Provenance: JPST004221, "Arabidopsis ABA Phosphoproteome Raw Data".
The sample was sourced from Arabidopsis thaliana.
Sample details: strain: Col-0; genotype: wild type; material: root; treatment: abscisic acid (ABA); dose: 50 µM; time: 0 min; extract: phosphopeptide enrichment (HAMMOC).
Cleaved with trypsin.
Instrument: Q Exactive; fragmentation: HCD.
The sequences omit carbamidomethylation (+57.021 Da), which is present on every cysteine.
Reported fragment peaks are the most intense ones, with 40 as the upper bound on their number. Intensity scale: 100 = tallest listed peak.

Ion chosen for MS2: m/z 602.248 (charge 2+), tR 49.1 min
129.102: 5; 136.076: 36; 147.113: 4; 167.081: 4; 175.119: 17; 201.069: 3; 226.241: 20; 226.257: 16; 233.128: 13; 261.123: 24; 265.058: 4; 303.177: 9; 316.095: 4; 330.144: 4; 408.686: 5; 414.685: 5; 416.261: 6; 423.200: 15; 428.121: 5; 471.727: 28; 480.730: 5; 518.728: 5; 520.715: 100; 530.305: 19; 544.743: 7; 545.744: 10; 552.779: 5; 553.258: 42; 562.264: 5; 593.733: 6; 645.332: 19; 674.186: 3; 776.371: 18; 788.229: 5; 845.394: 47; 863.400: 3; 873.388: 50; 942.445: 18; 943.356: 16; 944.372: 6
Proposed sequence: YPS[+79.9663]MDNIQR
Assignment confidence: 0.99
Other contenders: none close
Modifications: phosphorylation on S3; Formula: C47H75N14O19PS; Theoretical neutral mass: 1202.4791 Da; Bonds covered: 8 of 8; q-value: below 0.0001
What each peak is: Y immonium 136.076; y1 175.119; a2 233.128; b2 261.123; internal PS[+79.9663] 265.058; y2 303.177; b3-H3PO4 330.144; y3 416.261; y7-H3PO4++ 423.200; b3 428.121; y8-H3PO4++ 471.727; y8++ 520.715; y4 530.305; parent-H3PO4++ 553.258; parent-NH3++ 593.733; y5 645.332; b5 674.186; y6 776.371; b6 788.229; y7-H3PO4 845.394; y8-H3PO4 942.445